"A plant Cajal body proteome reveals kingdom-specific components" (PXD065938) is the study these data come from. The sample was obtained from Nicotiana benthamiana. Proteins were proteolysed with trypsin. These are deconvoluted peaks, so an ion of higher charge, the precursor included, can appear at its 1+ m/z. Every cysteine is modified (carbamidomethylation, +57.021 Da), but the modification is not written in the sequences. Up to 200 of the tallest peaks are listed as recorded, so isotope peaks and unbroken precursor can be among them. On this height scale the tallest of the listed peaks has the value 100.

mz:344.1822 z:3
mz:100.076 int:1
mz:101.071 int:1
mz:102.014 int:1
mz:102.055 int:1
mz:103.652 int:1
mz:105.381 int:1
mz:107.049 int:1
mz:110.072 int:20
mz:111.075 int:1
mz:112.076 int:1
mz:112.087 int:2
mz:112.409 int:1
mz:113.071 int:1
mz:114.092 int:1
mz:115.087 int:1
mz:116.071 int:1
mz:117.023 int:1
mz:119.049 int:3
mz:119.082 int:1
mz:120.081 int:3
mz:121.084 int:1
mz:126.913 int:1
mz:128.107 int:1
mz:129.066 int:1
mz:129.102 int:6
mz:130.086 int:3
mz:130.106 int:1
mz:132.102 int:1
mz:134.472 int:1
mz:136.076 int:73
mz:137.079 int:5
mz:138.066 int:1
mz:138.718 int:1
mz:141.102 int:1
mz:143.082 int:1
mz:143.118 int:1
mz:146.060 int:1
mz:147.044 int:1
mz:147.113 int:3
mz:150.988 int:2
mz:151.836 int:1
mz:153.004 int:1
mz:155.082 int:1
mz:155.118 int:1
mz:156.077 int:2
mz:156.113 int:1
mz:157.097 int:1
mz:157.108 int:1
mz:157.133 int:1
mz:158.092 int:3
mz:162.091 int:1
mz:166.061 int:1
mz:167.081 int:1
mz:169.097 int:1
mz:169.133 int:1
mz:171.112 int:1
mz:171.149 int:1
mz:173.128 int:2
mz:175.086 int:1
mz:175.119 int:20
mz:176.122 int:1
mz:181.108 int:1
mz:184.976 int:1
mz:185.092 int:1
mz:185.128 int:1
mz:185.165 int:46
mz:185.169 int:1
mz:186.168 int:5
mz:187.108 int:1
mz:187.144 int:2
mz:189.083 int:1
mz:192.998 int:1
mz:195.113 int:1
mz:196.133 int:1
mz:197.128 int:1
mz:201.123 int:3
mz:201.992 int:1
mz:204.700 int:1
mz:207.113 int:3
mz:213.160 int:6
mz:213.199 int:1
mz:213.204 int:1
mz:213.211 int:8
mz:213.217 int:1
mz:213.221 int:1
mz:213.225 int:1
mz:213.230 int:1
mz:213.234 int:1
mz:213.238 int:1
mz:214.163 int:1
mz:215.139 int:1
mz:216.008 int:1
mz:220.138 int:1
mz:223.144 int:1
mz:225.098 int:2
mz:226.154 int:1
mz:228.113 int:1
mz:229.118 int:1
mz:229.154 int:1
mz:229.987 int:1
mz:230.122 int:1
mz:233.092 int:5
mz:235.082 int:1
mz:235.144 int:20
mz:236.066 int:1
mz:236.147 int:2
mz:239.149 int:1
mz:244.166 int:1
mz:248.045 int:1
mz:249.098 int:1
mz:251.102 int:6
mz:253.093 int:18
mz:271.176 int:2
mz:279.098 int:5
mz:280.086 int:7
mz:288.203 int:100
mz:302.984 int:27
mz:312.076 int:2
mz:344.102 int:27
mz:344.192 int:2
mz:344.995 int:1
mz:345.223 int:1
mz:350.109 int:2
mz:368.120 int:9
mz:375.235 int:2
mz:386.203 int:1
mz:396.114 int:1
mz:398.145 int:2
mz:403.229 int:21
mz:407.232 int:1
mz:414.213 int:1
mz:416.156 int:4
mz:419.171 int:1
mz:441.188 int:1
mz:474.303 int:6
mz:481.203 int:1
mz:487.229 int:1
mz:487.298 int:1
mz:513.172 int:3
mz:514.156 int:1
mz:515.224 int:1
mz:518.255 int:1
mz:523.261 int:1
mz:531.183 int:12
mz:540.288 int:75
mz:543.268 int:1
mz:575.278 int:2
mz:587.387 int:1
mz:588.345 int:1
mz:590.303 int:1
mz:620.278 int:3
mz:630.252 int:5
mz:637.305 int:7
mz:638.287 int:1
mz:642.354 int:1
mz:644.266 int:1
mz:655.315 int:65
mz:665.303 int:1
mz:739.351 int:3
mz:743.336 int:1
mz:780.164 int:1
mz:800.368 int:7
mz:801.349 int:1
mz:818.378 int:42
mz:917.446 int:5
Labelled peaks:
175.119 y1
288.203 y2
403.229 y3
540.288 y4
655.315 y5
818.378 y6
917.446 y7
213.160 b2
743.336 b6
157.108 y1-H2O
158.092 y1-NH3
271.176 y2-NH3
386.203 y3-NH3
523.261 y4-NH3
637.305 y5-H2O
638.287 y5-NH3
800.368 y6-H2O
801.349 y6-NH3
185.165 a2
201.123 internal DI-CO
225.098 internal DH-CO
229.118 internal DI
251.102 internal YD-CO
253.093 internal DH
279.098 internal YD
368.120 internal DHD
416.156 internal YDH
481.203 internal DHDI
515.224 internal VYDH
531.183 internal YDHD
110.072 imm(H)
112.087 imm(R-NH3)
136.076 imm(Y)
111.075 imm(H) M+1
137.079 imm(Y) M+1
176.122 y1 M+1
186.168 a2 M+1
Likeliest peptide: LVYDHDIR (confident)
Modifications: none
Monoisotopic mass: 1029.5243 Da
Error: +0.4 ppm
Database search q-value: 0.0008
Precursor neutral mass: 1029.525 Da